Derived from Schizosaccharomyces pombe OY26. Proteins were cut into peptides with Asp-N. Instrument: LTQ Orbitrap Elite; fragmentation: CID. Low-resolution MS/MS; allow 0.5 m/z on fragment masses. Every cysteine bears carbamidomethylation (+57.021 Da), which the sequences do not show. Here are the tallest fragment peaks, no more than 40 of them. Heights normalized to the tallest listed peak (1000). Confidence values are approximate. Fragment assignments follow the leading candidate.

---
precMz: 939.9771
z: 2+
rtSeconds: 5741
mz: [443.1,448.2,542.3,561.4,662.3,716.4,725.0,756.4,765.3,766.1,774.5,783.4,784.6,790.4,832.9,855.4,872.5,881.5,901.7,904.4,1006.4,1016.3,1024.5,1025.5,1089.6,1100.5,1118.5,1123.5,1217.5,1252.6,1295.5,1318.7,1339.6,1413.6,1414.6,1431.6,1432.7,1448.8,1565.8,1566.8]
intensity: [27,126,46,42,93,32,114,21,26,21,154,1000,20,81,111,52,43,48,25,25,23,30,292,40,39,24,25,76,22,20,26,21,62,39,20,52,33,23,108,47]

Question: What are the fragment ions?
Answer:
448.2,y(4)
561.4,y(5)
662.3,y(6)
756.4,b(7)
774.5,y(14)-H2O++
783.4,y(14)++
790.4,y(7)
832.9,y(15)++
855.4,b(8)
1006.4,y(9)-H2O
1024.5,y(9)
1025.5,y(9) 13C
1089.6,b(10)
1123.5,y(10)
1217.5,b(11)
1252.6,y(11)
1318.7,b(12)
1339.6,y(12)
1413.6,b(13)-H2O
1431.6,b(13)
1432.7,b(13) 13C
1565.8,y(14)
1566.8,y(14) 13C

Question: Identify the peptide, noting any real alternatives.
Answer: DVVPESEVSFQTISSRV
ID confidence: 99%
Competing matches: none in contention

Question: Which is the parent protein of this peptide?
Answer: Uncharacterized protein C12G12.07c (SPAC12G12.07c, Q09871), residues 181 to 197.